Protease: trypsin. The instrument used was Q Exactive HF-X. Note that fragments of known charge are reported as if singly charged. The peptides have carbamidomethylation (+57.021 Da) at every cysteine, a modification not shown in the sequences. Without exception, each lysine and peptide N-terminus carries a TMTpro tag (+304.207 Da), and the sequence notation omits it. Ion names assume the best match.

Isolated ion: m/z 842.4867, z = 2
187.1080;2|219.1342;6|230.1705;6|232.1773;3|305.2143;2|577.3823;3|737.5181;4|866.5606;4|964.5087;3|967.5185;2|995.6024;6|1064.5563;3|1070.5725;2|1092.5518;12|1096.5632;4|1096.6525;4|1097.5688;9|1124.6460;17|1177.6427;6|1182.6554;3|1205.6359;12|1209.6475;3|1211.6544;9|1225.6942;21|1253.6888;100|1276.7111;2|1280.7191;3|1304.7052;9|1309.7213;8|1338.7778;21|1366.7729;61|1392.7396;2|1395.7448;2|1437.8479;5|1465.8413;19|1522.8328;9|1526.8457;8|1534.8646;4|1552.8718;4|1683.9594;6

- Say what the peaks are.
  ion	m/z
y2+	219.1342
b1+	737.5181
b2+	866.5606
b3+	995.6024
b4+	1124.6460
b5+	1253.6888
b6+	1366.7729
b7+	1465.8413
b8+	1552.8718
b8-H2O+	1534.8646
a4+	1096.6525
a5+	1225.6942
a6+	1338.7778
a7+	1437.8479
p+	1683.9594
int VS	187.1080
tag ion	305.2143

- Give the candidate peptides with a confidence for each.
  KEEEELVSL
Match confidence: 0.99
Other possibilities: none found

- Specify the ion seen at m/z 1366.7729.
  m/z 1366.7729 is identified as b6+, representing the first 6 residues (KEEEEL), charge 1+.

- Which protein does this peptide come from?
  Troponin T, cardiac muscle (TNNT2, P45379), residues 125 to 133.

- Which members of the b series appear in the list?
  b1, b2, b3, b4, b5, b6, b7 and b8.